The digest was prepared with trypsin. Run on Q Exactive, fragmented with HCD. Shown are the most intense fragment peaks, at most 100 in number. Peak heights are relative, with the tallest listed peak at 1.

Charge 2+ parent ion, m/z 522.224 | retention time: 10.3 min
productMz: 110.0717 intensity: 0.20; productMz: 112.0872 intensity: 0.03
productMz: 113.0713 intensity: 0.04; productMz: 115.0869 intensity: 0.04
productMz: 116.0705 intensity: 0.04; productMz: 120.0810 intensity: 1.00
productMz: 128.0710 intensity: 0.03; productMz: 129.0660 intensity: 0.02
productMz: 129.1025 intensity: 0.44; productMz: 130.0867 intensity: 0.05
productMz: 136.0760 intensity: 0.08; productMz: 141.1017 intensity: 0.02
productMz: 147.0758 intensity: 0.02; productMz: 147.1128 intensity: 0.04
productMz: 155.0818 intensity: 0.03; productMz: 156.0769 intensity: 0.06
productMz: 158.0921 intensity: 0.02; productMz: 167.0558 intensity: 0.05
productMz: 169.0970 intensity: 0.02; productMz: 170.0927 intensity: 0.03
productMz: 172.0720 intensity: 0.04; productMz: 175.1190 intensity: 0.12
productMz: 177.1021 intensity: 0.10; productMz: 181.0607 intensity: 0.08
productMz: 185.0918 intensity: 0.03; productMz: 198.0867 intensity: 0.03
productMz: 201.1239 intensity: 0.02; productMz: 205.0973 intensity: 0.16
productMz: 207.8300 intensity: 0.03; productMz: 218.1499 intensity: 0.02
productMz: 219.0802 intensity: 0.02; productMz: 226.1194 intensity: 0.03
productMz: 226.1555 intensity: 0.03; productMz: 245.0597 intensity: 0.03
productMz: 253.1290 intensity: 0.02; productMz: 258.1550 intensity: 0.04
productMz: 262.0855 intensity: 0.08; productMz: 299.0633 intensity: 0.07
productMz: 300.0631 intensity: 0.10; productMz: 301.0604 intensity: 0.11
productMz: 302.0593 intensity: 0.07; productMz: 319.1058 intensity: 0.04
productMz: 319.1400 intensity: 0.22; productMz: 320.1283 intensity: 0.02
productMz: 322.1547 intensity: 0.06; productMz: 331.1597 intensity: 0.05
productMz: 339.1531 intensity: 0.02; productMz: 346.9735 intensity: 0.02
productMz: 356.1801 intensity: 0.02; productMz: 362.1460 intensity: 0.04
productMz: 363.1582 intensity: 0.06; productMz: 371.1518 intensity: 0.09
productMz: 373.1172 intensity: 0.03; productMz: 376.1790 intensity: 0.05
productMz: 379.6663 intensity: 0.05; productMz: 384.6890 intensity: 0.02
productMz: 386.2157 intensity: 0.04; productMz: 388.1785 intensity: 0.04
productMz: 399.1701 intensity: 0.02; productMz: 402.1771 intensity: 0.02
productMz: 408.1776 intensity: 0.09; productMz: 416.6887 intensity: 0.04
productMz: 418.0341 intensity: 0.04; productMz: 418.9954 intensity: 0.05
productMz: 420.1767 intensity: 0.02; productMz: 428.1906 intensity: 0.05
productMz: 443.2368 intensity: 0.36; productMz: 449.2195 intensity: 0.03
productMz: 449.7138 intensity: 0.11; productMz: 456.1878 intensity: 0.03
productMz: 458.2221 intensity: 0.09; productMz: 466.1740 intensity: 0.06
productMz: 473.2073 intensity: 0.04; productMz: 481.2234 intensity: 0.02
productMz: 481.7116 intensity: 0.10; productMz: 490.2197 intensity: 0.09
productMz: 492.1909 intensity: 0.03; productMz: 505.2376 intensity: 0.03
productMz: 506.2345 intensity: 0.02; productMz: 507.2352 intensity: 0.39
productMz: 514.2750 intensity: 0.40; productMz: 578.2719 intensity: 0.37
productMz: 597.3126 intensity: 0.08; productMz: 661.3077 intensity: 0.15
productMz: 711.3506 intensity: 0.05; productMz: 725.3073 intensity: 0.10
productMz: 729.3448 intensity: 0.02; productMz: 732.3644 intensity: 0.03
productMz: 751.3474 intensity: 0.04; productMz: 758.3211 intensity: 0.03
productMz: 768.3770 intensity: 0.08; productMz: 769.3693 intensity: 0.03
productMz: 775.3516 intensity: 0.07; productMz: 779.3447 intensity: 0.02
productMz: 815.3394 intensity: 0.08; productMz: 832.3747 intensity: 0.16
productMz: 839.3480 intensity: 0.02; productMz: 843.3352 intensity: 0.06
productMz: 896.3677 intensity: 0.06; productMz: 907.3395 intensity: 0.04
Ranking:
- FGNM[+15.9949]AGQM[+15.9949]R | 99%
Elemental formula: C41H66N14O14S2
Monoisotopic mass: 1042.4324 Da
Explained intensity: 52%
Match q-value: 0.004
Residues whose order the peaks leave open: G6-Q7
Peak identities: [(120.0810, "F immonium"), (514.2750, "y5-CH4SO"), (507.2352, "y4"), (578.2719, "y5"), (443.2368, "y4-CH4SO"), (319.1400, "b3"), (832.3747, "y8-CH4SO"), (205.0973, "b2"), (661.3077, "y6-CH4SO"), (175.1190, "y1"), (177.1021, "a2"), (725.3073, "y6"), (775.3516, "y7-CH4SO"), (363.1582, "y6++"), (896.3677, "y8"), (466.1740, "b4"), (322.1547, "y2"), (331.1597, "y6-CH4SO++"), (258.1550, "y2-CH4SO"), (388.1785, "y7-CH4SO++"), (319.1058, "internal GNM[+15.9949]"), (386.2157, "y3-CH4SO"), (112.0872, "R-NH3 immonium"), (158.0921, "y1-NH3"), (839.3480, "y7"), (402.1771, "b4-CH4SO"), (420.1767, "y7++")]